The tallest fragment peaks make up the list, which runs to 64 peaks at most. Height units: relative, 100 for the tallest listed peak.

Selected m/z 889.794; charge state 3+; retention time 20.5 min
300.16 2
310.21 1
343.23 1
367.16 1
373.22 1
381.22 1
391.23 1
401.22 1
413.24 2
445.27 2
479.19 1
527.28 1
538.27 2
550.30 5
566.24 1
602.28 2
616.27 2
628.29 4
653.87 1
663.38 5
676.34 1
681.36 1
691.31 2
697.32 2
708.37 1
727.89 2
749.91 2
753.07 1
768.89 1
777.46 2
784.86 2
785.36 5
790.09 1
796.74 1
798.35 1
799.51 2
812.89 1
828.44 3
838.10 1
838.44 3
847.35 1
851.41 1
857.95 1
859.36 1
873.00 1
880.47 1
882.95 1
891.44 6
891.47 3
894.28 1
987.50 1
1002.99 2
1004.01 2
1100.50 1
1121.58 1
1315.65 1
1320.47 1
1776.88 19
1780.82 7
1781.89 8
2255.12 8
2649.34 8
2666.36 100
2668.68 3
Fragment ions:
* 381.22 = y3
* 1002.99 = y18++
* 2255.12 = y20
* 300.16 = b3
* 413.24 = b4
* 550.30 = b5
* 663.38 = b6
* 445.27 = b8++
* 727.89 = b13++
* 987.50 = b18++
Proposed sequence: ADIIHILLPDESHGAVYEAEIKPH [moderate, 80%]

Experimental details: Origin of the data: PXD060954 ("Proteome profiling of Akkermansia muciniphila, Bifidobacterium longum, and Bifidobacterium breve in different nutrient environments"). Species: Akkermansia muciniphila ATCC BAA-835. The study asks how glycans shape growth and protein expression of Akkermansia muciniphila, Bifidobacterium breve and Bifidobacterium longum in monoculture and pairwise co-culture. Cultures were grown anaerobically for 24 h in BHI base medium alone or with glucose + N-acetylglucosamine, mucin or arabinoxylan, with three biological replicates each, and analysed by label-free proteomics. Sample details: strain: ATCC BAA-835; treatment: monoculture; medium: BHI base medium; material: cell pellet; time: 24 h. The enzyme used for digestion was trypsin. Run on timsTOF Pro.